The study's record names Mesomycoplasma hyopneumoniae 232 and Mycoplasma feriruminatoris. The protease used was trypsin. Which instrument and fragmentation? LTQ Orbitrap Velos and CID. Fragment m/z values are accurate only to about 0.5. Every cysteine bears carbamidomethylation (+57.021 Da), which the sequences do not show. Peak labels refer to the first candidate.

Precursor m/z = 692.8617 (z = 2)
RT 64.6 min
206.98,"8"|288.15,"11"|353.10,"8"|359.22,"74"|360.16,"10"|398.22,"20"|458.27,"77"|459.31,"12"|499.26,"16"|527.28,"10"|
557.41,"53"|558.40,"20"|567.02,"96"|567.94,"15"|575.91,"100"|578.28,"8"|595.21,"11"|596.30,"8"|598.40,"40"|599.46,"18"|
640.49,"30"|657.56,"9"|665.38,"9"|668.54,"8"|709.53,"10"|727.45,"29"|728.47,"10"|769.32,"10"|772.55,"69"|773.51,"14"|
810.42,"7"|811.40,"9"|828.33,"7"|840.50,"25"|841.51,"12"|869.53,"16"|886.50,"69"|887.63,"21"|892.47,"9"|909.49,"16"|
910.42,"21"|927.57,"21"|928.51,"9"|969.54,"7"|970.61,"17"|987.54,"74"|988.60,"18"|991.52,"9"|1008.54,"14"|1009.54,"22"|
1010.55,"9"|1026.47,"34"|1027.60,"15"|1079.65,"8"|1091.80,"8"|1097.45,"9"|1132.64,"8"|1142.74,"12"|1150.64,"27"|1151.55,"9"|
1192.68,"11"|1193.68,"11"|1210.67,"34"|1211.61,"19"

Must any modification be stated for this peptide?
No.

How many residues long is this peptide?
12 residues.

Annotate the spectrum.
288.15 y2, 359.22 y3, 360.16 y3+i, 398.22 b3, 458.27 y4, 459.31 y4+i, 499.26 b4, 557.41 y5, 558.40 y5+i, 567.02 y10-H2O^2, 575.91 y10^2, 595.21 b5-H2O, 640.49 y11-H2O^2, 772.55 y7, 773.51 y7+i, 810.42 b7-H2O, 811.40 b7-NH3, 828.33 b7, 869.53 y8-NH3, 886.50 y8, 887.63 y8+i, 909.49 b8-H2O, 910.42 b8-NH3, 927.57 b8, 928.51 b8+i, 969.54 y9-H2O, 987.54 y9, 988.60 y9+i, 1008.54 b9-H2O, 1009.54 b9-NH3, 1010.55 b9-NH3+i, 1026.47 b9, 1027.60 b9+i, 1097.45 b10, 1132.64 y10-H2O, 1150.64 y10, 1151.55 y10+i, 1192.68 b11-H2O, 1193.68 b11-NH3, 1210.67 b11, 1211.61 b11+i

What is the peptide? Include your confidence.
SFYTNSQVVAIR, 0.99